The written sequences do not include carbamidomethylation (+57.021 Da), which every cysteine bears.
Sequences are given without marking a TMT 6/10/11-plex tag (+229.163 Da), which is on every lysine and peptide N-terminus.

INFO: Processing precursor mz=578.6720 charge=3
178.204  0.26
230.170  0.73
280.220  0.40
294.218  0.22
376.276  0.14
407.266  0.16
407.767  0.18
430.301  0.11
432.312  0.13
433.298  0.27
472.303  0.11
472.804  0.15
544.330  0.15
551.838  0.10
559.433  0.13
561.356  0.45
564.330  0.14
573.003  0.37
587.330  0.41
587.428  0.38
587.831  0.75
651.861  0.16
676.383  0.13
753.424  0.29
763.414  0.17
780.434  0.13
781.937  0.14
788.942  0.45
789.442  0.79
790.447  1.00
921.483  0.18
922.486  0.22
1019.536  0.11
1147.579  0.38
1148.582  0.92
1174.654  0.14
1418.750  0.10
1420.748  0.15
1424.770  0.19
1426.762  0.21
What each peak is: 376.276 y1 +K; 433.298 y2 +G; 561.356 y3 +Q; 676.383 y4 +N[+0.9840]; 763.414 y5 +S; 921.483 y7 +GT; 1147.579 y9 +PE; 587.428 b1 +K; 294.218 b1++; 407.266 b3++ +PE; 587.330 b7++; 544.330 y3-NH3; 559.433 a1; 230.170 tag ion
Matches:
1) KPEGTSN[+0.9840]QGK [99%]
Modifications: deamidation on N7
Mass error: +0.8 ppm
Explained intensity: 34%
Cleavages seen: 7 of 9
Source protein: Ribosome-binding protein 1 (Rrbp1, Q99PL5)
Taxon: Mus musculus
Neutral mass: 1732.994 Da
Residues the ladder does not order: P2-E3, G4-T5

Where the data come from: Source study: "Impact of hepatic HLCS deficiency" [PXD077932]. Organism(s): Mus musculus. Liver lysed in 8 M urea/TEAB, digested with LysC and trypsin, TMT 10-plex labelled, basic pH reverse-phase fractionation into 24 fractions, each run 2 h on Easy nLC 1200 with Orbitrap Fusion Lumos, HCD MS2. Recorded for this sample: run type: fraction series; material: liver; genotype: Hlcs floxed; time: 24 h fasted; tmt mix: eGFP-injected control and iCre-injected Hlcs liver knockout; fraction: 4. Proteins were digested with trypsin. Recorded with HCD fragmentation (instrument: Orbitrap Fusion Lumos).